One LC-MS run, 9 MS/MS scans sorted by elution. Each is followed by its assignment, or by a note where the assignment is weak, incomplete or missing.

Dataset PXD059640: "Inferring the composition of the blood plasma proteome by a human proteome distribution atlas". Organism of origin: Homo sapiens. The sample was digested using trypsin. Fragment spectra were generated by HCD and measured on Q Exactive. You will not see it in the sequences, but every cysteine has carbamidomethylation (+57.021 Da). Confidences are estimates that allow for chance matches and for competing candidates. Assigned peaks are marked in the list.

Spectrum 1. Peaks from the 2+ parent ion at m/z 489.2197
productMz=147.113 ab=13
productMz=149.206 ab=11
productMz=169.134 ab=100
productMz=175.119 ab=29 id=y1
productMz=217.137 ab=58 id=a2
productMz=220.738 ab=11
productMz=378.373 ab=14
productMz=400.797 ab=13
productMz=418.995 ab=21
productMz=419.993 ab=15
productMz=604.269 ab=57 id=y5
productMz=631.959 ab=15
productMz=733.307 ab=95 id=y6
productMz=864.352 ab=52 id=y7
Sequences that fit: {"IMEN[Deamidated]GQER": "good, 85%", "anything else": "speculative, 15%"}
Error: -3.6 ppm | Share of listed intensity explained: 58%

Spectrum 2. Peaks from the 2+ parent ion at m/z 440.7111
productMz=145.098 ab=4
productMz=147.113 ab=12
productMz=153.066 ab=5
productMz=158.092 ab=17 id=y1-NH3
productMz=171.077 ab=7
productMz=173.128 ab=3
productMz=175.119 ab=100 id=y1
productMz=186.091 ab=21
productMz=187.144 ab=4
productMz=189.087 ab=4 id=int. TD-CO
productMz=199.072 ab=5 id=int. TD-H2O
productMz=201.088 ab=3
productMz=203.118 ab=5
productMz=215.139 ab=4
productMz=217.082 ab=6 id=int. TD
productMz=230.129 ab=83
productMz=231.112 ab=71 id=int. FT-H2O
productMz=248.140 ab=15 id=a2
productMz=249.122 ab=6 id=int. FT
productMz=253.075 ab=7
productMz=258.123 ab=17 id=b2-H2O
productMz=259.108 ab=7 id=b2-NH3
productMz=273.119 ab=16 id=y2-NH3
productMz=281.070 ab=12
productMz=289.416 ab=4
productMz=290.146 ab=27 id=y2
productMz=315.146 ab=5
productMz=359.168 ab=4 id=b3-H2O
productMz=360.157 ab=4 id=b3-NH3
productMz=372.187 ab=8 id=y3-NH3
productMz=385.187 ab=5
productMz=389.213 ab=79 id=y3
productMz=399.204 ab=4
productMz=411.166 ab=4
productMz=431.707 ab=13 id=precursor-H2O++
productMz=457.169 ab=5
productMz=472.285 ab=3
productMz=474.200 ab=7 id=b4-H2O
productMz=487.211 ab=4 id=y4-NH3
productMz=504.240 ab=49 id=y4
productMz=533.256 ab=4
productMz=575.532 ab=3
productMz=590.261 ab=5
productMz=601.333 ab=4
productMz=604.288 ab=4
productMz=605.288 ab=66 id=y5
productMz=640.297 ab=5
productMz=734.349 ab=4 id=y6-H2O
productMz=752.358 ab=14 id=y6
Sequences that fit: {"QFTDVN[Deamidated]R": "firm, 99%"}
Error: -1.1 ppm | Share of listed intensity explained: 71%

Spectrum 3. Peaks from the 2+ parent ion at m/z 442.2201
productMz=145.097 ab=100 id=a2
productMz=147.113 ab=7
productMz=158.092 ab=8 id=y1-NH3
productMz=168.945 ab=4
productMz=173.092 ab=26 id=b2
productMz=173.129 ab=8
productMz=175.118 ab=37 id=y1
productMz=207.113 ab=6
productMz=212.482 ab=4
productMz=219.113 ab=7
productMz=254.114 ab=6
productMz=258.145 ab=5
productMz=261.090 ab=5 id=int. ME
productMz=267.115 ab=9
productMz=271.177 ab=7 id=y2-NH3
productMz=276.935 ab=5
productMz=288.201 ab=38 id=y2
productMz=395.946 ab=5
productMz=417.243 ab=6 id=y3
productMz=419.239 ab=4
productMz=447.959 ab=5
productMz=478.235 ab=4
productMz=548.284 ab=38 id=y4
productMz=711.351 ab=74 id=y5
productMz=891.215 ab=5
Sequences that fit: {"ATYMELR": "firm, 99%"}
Error: -1.5 ppm | Share of listed intensity explained: 80%

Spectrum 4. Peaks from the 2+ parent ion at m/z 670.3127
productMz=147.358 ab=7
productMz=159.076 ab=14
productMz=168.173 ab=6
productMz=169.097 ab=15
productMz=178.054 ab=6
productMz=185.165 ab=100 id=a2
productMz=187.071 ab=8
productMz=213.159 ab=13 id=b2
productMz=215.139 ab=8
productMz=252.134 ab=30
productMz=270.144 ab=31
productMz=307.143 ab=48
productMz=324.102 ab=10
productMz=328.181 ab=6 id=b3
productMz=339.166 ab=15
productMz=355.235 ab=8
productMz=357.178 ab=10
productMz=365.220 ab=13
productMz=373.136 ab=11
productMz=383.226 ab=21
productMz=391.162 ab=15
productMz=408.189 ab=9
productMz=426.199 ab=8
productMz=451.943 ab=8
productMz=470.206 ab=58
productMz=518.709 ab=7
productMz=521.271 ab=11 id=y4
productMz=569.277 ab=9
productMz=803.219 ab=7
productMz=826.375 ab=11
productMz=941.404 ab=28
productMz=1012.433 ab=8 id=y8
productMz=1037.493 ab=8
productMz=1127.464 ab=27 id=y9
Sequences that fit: {"IVDNFDDM[Oxidation]NLK": "tentative, 50%", "anything else": "tentative, 50%"}

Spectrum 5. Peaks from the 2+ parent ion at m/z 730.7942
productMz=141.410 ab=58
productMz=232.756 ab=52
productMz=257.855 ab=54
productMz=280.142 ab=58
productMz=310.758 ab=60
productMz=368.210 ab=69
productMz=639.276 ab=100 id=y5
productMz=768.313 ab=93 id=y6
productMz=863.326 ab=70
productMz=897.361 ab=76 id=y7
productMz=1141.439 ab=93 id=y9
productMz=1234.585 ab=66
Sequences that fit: {"ATFDEEEGRDEY": "good, 90%"}
Error: -0.1 ppm | Share of listed intensity explained: 43%

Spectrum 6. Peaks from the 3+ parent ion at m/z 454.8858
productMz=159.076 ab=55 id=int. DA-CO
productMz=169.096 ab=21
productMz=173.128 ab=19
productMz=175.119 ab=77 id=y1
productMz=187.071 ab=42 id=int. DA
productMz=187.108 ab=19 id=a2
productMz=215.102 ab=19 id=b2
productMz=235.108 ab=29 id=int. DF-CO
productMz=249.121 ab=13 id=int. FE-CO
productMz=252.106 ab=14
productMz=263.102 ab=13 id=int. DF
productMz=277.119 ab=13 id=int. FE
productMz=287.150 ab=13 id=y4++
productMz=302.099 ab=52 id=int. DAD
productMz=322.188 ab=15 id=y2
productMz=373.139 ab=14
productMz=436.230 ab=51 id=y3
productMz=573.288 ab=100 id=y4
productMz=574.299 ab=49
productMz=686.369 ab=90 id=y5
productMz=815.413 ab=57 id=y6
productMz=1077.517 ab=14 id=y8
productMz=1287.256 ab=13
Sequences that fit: {"VDADFELHNFR": "firm, 99%"}
Error: -0.6 ppm | Share of listed intensity explained: 84%

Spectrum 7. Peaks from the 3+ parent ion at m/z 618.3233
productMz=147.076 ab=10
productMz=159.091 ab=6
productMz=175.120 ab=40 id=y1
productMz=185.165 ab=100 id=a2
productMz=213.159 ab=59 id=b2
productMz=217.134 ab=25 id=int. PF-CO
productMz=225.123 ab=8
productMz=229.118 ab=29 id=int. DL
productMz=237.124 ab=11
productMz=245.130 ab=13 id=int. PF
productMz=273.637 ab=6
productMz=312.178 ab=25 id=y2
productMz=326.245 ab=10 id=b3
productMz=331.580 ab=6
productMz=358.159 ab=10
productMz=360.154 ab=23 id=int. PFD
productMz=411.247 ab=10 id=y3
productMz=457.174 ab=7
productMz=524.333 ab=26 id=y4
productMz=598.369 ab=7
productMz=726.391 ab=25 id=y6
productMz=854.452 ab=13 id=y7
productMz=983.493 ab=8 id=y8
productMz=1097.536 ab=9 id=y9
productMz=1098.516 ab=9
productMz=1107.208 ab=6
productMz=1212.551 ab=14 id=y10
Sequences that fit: {"VILAPFDNEQSDLVHR": "firm, 99%"}
Error: +0.1 ppm | Share of listed intensity explained: 83%

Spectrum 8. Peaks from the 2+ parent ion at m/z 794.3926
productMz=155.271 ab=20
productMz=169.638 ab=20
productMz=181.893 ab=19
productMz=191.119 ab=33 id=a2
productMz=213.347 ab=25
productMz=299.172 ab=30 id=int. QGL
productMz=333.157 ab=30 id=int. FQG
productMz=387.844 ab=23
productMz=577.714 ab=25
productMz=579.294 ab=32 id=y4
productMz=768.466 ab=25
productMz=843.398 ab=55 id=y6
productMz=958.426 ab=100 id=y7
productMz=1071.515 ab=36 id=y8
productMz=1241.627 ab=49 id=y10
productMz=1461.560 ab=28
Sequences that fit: {"AFQGLLDTYSVW[Dioxidation]R": "speculative, 35%", "anything else": "fair, 65%"}

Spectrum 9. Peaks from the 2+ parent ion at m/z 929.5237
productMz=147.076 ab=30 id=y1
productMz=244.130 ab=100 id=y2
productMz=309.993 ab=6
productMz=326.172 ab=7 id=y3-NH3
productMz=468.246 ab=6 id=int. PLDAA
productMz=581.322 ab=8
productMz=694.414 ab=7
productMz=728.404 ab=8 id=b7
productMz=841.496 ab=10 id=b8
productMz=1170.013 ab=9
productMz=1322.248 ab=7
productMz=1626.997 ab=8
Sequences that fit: {"FPLDAAIIFSDILVVPQ": "good, 90%"}
Error: +2.2 ppm | Share of listed intensity explained: 78%